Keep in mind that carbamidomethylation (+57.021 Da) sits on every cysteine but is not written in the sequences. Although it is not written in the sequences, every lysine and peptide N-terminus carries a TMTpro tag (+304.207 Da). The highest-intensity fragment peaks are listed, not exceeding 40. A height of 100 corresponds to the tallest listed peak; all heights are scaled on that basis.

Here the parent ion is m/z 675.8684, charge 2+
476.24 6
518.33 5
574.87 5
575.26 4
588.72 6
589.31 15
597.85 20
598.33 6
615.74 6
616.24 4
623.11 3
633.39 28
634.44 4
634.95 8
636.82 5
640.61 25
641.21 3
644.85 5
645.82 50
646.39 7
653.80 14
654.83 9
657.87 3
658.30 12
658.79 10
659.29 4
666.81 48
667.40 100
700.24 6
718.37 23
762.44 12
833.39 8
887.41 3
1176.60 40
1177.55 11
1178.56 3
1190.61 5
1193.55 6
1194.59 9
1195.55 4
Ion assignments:
476.24  y4
518.33  b2
589.31  y5
616.24  b3-NH3
633.39  b3
634.44  b3 isotope
666.81  prec-H2O++
718.37  y6
762.44  b4
833.39  y7
1176.60  b8
1177.55  b8 isotope
Candidate: GRDELTAER
How sure: secure, 99%
Formula: C49[13C]7H96N16[15N]2O20
Share of listed intensity explained: 37%
Bonds covered: 5 of 8
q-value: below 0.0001
Organism: Streptomyces formicae
Measured neutral mass: 1349.722 Da
Order not fixed by the main ion series: G1-R2, T6-E8

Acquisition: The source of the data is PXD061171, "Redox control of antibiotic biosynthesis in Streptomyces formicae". The sample was taken from Streptomyces formicae. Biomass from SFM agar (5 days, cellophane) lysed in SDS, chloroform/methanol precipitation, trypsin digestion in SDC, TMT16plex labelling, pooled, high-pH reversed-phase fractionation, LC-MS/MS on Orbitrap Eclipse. Conditions of this sample: material: whole-cell biomass; medium: SFM agar; time: 5 days growth. Cleaved with trypsin. MS/MS on Orbitrap Eclipse, fragmentation by CID. Fragment m/z values are accurate only to about 0.5.